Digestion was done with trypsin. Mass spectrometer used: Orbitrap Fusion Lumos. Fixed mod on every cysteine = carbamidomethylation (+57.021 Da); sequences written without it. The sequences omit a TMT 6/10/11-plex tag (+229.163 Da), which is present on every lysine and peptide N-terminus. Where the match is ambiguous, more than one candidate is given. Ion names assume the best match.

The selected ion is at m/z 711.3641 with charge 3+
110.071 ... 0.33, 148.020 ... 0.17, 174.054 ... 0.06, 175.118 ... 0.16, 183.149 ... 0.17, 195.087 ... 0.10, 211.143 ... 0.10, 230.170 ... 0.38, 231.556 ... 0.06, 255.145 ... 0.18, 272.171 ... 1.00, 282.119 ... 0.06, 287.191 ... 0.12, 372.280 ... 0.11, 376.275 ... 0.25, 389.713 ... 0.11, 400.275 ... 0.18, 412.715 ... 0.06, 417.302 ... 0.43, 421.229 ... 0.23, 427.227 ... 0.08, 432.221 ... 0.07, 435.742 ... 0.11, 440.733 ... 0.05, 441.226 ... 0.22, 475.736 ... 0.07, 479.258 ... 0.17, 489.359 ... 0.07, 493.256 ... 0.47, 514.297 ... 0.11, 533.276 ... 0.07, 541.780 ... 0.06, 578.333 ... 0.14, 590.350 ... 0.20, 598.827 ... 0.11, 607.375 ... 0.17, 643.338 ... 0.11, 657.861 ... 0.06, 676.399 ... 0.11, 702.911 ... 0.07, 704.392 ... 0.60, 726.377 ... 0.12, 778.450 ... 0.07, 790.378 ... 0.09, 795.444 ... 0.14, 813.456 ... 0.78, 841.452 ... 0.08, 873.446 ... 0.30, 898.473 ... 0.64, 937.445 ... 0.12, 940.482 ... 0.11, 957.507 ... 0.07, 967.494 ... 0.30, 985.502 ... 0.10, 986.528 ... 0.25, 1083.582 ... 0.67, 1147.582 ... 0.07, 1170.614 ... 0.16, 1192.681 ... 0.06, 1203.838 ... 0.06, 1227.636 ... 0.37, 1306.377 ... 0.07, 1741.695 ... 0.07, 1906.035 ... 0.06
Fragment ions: 175.118 y(1)+ +R; 272.171 y(2)+ +P; 514.297 y(4)+ +IE; 643.338 y(5)+ +E; 790.378 y(6)+ +M[Oxidation]; 937.445 y(7)+ +F; 1147.582 y(9)+ +PL; 287.191 b(1)+ +G; 400.275 b(2)+ +I; 590.350 b(3)+ +W[Trp->Kynurenin]; 704.392 b(4)+ +N; 841.452 b(5)+ +H; 421.229 b(5)++; 898.473 b(6)+ +G; 985.502 b(7)+ +S; 493.256 b(7)++; 541.780 b(8)++ +P; 255.145 y(2)-NH3+; 726.377 y(6)-CH4SO+; 873.446 y(7)-CH4SO+; 986.528 y(8)-CH4SO+; 1083.582 y(9)-CH4SO+; 1170.614 y(10)-CH4SO+; 1227.636 y(11)-CH4SO+; 412.715 b(5)-NH3++; 440.733 b(6)-H2O++; 441.226 b(6)-NH3++; 967.494 b(7)-H2O+; 372.280 a(2)+; 676.399 a(4)+; 813.456 a(5)+; 957.507 a(7)+; 183.149 PL-CO internal; 195.087 HG internal; 211.143 PL internal; 282.119 HGS internal; 110.071 imm(H); 230.170 intact tag
Leading candidate: GIW[Trp->Kynurenin]NHGSPLFM[Oxidation]EIEPR, probability 0.90
Calculated monoisotopic mass: 2131.0724 Da
Precursor error: -0.9 ppm
Intensity explained: 76%
Backbone bonds with an ion: 14 of 15
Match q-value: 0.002
Precursor neutral mass: 2131.070 Da
Order not shown by the fragments: I13-E14